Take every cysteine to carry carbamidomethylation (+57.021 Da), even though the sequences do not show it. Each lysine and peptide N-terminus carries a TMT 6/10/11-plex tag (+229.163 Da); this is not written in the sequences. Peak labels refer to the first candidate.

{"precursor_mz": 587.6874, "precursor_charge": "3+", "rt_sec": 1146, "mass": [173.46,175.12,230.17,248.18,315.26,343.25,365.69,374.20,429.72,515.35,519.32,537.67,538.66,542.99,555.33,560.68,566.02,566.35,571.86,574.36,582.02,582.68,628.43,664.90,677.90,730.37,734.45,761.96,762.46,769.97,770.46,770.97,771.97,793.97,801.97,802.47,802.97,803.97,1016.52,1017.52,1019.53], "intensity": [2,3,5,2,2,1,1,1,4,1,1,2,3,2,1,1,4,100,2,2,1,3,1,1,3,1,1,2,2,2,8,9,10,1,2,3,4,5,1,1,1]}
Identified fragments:
y1 175.12
whole tag 230.17
a1 315.26
b1 343.25
y2-NH3 515.35
b3-CH4SO 555.33
p-CH4SO+++ 566.35
y8++ 571.86
p-NH3+++ 582.02
y3-NH3 628.43
b4-NH3 730.37
b10++ 793.97
Proposed peptide: LM[Oxidation]EQQGALLKR
Confidence: 0.90
Molecular formula: C71[13C]8H139N19[15N]2O21S; Theoretical neutral mass: 1760.0384 Da; Intensity explained: 59%; Cleavages seen: 3 of 10; Source protein: Outer dense fiber protein 2 (ODF2, Q5BJF6); Taxon: Homo sapiens; Measured neutral mass: 1760.040 Da; Stretches of unproven order: M2-E3, Q4-K10

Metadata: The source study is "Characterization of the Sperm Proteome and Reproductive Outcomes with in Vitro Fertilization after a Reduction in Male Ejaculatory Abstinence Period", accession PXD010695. Sample origin: Homo sapiens. Cleaved with trypsin. Setup: Orbitrap Fusion, HCD.